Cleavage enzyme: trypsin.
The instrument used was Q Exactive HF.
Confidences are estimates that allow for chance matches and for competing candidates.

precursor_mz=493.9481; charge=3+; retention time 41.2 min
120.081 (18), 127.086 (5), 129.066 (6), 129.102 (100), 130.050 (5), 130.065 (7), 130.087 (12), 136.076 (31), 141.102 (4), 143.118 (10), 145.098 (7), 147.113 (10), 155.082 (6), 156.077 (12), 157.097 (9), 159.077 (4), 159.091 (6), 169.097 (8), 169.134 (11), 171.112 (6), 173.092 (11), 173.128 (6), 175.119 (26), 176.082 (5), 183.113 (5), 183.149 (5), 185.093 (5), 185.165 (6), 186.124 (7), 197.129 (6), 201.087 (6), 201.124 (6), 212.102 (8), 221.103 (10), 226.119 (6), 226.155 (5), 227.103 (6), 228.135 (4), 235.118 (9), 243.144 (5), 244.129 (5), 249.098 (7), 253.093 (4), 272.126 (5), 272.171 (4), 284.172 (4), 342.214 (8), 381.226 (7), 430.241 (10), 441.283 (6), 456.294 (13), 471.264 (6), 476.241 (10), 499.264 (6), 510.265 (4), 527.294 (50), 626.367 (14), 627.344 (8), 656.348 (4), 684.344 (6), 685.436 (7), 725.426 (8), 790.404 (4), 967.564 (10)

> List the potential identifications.
AGVDGIGGKVVPGPTR 99%

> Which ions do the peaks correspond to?
mz,ion
527.294,y5
175.119,y1
626.367,y6
430.241,y4
967.564,y10
725.426,y7
342.214,internal GGKV
129.066,b2
243.144,internal GGK
272.126,internal GVD
510.265,y5-NH3
228.135,b3